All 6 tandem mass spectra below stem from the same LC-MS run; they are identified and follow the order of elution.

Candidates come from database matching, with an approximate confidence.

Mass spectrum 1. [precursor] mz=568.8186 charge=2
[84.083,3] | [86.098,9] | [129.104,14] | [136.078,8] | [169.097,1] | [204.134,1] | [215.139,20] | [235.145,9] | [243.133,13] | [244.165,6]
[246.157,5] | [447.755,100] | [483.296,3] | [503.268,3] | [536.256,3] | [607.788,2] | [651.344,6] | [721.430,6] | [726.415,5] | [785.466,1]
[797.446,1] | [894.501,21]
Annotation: 244.17 [y2 +PK] | 483.30 [y5 +PAA] | 726.42 [y7 +DK] | 797.45 [y8 +A] | 894.50 [y9 +P] | 447.76 [y9++] | 243.13 [b2 +LE] | 503.27 [y10-H2O++] | 215.14 [a2] | 169.10 [int PA] | 86.10 [imm(L/I)]
Best match: LEPADKPAAPK
Est. probability: 99%
Theoretical neutral mass: 1135.6237 Da
Bond coverage: 5 of 10
Source protein: 1-deoxy-D-xylulose-5-phosphate synthase (dxs, Q88QG7)
Precursor neutral mass: 1135.623 Da

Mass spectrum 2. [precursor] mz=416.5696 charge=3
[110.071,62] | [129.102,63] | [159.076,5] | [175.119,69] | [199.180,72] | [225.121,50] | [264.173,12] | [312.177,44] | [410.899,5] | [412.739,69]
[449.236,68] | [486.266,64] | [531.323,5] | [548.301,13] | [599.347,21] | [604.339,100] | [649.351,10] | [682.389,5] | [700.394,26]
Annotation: 175.12 [y1 +R] | 312.18 [y2 +H] | 449.24 [y3 +H] | 225.12 [y3++] | 548.30 [y4 +V] | 649.35 [y5 +T] | 486.27 [b4] | 599.35 [b5 +L] | 700.39 [b6 +T] | 682.39 [b6-H2O] | 110.07 [imm(H)]
Best match: RLSELTVHHR
Est. probability: 99%
Theoretical neutral mass: 1246.6895 Da
Bond coverage: 6 of 9
Source protein: Putative HNH nuclease YajD (yajD, Q88E82)
Precursor neutral mass: 1246.687 Da

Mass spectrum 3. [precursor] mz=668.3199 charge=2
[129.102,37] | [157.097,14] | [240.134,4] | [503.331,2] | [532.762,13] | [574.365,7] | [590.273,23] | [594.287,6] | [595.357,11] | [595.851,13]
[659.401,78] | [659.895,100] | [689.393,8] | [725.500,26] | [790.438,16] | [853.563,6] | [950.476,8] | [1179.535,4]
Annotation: 503.33 [y4] | 574.37 [y5 +A] | 689.39 [y6 +D] | 790.44 [y7 +T] | 950.48 [y8 +C[Carbamidomethyl]] | 532.76 [y9++ +N] | 1179.54 [y10 +D] | 590.27 [y10++] | 157.10 [b2 +GV] | 129.10 [a2]
Best match: GVDNC[Carbamidomethyl]TDASLRK
Est. probability: 99%
Theoretical neutral mass: 1334.6249 Da
Bond coverage: 7 of 11
Source protein: DUF1090 domain-containing protein (PP_4969, Q88D58)
Precursor neutral mass: 1334.625 Da

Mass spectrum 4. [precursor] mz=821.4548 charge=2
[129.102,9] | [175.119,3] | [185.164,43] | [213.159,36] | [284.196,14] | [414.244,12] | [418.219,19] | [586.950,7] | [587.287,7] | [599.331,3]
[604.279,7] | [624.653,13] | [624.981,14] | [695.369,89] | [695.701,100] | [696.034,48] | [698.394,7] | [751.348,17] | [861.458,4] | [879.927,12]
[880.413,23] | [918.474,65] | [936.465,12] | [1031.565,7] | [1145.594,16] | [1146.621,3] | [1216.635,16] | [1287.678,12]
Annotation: 175.12 [y1 +R] | 414.24 [y4 +PAA] | 599.33 [y6 +AN] | 698.39 [y7 +V] | 861.46 [y8 +Y] | 918.47 [y9 +G] | 1031.57 [y10 +L] | 1145.59 [y11 +N] | 1216.64 [y12 +A] | 1287.68 [y13 +A] | 213.16 [b2 +VI] | 284.20 [b3 +A] | 185.16 [a2]
Best match: VIAAAANLGYVANPAAR
Est. probability: 99%
Theoretical neutral mass: 1640.8998 Da
Bond coverage: 12 of 16
Source protein: Transcriptional regulator, LacI family (PP_3415, Q88HE5)
Precursor neutral mass: 1640.895 Da

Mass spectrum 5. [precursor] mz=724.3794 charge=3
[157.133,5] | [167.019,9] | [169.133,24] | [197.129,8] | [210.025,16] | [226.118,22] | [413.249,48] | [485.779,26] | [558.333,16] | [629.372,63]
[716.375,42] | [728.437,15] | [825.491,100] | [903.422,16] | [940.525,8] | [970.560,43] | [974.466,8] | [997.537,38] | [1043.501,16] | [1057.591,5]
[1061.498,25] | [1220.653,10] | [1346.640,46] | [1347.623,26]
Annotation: 558.33 [y5] | 629.37 [y6 +A] | 728.44 [y7 +V] | 825.49 [y8 +P] | 413.25 [y8++] | 940.53 [y9 +D] | 997.54 [y10 +G] | 903.42 [b8] | 974.47 [b9 +A] | 1061.50 [b10 +S] | 1346.64 [b13 +LGD] | 157.13 [a2] | 169.13 [int PV-CO] | 197.13 [int PV]
Best match: AIGQRFDDASLGDPVAAQLAR
Est. probability: 90%
Theoretical neutral mass: 2170.1131 Da
Bond coverage: 9 of 20
Source protein: dihydrouracil dehydrogenase (NAD(+)) (pydX, Q88FQ1)
Precursor neutral mass: 2170.116 Da

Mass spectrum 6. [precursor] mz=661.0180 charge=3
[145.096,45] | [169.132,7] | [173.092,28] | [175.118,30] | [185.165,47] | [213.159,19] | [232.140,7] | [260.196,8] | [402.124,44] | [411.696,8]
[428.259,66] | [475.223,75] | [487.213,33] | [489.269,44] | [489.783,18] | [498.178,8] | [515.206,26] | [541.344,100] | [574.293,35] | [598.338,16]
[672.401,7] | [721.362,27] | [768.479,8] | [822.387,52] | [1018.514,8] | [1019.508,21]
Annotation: 175.12 [y1 +R] | 428.26 [y4 +GPV] | 541.34 [y5 +I] | 768.48 [y7 +NI] | 598.34 [y11++] | 173.09 [b2 +TA] | 145.10 [a2]
Best match: TAQGMVPTPMAQNIIGPVR
Est. probability: 90%
Theoretical neutral mass: 1980.0285 Da
Bond coverage: 6 of 18
Source protein: Transcriptional regulator, LysR family (PP_2436, Q88K55)
Precursor neutral mass: 1980.032 Da

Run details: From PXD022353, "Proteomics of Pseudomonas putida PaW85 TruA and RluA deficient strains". Sample species: Pseudomonas putida KT2440. The protease here was trypsin. The instrument in this experiment was LTQ Orbitrap XL.